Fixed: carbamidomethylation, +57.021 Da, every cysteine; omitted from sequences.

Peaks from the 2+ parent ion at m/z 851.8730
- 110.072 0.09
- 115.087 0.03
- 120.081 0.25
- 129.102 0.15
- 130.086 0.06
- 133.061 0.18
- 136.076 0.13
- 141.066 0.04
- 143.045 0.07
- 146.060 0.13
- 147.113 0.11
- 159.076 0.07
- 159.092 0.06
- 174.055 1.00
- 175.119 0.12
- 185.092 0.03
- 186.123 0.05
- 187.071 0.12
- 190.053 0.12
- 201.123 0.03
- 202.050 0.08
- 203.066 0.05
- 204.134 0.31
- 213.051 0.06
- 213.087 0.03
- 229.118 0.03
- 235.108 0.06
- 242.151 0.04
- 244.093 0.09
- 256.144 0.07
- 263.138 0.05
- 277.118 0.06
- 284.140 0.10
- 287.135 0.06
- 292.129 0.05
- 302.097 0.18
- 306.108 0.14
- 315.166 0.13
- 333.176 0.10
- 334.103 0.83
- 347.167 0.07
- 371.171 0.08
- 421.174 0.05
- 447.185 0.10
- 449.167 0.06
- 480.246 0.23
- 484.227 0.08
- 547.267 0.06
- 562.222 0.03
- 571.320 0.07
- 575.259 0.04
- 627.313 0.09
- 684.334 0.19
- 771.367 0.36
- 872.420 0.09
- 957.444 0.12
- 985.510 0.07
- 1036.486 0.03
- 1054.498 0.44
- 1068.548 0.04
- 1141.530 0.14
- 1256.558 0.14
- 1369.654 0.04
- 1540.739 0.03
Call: DW(+31.99)LDSPWSGFFEGK
Confidence: high
Competing matches: -
PTMs: dioxidation on W2 | Mass error: +0.2 ppm | Cleavages seen: 12 of 13 | Stretches of unproven order: D1-W2
Ions assigned: y_1 147.113, y_2 204.134, y_3 333.176, y_4 480.246, y_5 627.313, y_6 684.334, y_7 771.367, y_8 957.444, y_9 1054.498, y_10 1141.530, y_11 1256.558, b_2 334.103, b_3 447.185, y_1-H2O 129.102, y_1-NH3 130.086, y_2-H2O 186.123, y_3-H2O 315.166, y_9-H2O 1036.486, a_2 306.108, EG-CO internal 159.076, SP internal 185.092, EG internal 187.071, LD-CO internal 201.123, DS internal 203.066, LD internal 229.118, PW-CO internal 256.144, FE internal 277.118, PW internal 284.140, SGF internal 292.129, SPW internal 371.171, PWSGF internal 575.259, imm. F 120.081, imm. W 159.092

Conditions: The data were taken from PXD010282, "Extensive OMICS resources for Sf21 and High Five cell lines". The study's record names Spodoptera frugiperda and Trichoplusia ni. The sample: strain: Sf21; material: cells; extract: tryptic peptides, high pH reversed-phase prefractionated; method: MaxQuant Andromeda peak list, HCD FTMS. The sample was digested using trypsin. The software merged each recognised isotope cluster into one peak at charge 1.